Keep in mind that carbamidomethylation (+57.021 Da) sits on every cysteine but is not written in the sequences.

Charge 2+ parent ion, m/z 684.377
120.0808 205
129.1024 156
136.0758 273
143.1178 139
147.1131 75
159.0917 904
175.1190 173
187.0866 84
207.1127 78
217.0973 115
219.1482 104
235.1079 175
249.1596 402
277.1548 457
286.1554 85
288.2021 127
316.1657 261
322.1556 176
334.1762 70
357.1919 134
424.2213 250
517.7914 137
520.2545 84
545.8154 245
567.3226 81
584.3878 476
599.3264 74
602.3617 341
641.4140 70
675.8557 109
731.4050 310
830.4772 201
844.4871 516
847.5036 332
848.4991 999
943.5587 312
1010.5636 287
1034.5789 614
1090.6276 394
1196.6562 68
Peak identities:
120.0808: immonium F
136.0758: immonium Y
159.0917: immonium W
175.1190: y1
207.1127: a2
217.0973: b2-H2O
235.1079: b2
286.1554: int VW
316.1657: b3-H2O
334.1762: b3
517.7914: y8++
520.2545: b4
567.3226: y9++
584.3878: y5
848.4991: y7
1034.5789: y8
Sequence: FSVWYTPLAKR (confident)
Calculated monoisotopic mass: 1366.7398 Da
Bond coverage: 5 of 10
Measured neutral mass: 1366.739 Da
Stretches of unproven order: F1-S2, Y5-T6, P7-K10

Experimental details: Recorded for this sample: run type: standard. The fragments were produced by HCD. The sample consists of synthetic peptides.